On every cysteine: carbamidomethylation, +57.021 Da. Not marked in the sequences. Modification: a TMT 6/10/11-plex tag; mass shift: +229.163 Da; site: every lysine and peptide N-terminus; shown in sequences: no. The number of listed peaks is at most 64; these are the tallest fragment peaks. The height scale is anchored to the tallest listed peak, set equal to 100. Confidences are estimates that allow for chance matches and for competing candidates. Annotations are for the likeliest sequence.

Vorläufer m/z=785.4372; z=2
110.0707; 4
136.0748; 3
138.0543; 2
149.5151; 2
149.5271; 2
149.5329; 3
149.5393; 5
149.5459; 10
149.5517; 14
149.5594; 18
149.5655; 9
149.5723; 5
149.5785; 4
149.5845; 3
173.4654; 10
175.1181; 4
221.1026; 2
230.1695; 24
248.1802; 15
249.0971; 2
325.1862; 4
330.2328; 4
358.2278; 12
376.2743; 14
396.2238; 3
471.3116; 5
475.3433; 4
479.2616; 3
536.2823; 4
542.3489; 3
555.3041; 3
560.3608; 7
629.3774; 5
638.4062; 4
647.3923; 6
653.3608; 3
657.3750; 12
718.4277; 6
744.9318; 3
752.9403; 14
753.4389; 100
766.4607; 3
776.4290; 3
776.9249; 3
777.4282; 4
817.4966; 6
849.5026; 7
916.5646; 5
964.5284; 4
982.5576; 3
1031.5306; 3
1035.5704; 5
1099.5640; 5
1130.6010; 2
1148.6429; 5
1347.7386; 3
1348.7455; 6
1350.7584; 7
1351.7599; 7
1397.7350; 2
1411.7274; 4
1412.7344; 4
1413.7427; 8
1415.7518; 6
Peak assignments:
| m/z | ion |
|---|---|
| 136.0748 | Y immonium |
| 230.1695 | cleaved tag |
| 330.2328 | a1 |
| 358.2278 | b1 |
| 376.2743 | y1 |
| 471.3116 | b2 |
| 475.3433 | y2 |
| 542.3489 | b3 |
| 629.3774 | a4 |
| 638.4062 | y3 |
| 657.3750 | b4 |
| 753.4389 | precursor-CH4SO++ |
| 766.4607 | y5 |
| 776.4290 | precursor-H2O++ |
| 776.9249 | precursor-NH3++ |
| 777.4282 | precursor-NH3++ M+1 |
| 849.5026 | y6-CH4SO |
| 964.5284 | y7-CH4SO |
| 1031.5306 | b8-CH4SO |
| 1035.5704 | y8-CH4SO |
| 1099.5640 | y8 |
| 1130.6010 | b9-CH4SO |
| 1148.6429 | y9-CH4SO |
First choice: QIADM(ox)GAYVK
Certainty: 99%
Chemical formula: C64[13C]8H118N14[15N]2O20S | Calculated mass: 1568.8638 Da | Source protein: Eukaryotic translation initiation factor 2 subunit alpha (CTHT_0032740, G0S597) | Residues: 26-35 | Residues whose order the peaks leave open: G6-A7

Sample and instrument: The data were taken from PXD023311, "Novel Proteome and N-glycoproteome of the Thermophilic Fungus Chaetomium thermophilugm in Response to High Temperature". Sample origin: Thermochaetoides thermophila. The sample: strain: CGMCC 3.17990; material: mycelium; medium: CCM medium; time: 3 days growth; temperature: 30, 50 and 55 °C mixed in one TMT set; fraction: 10. Cleavage enzyme: trypsin. The instrument in this experiment was Q Exactive Plus; ions were fragmented by HCD.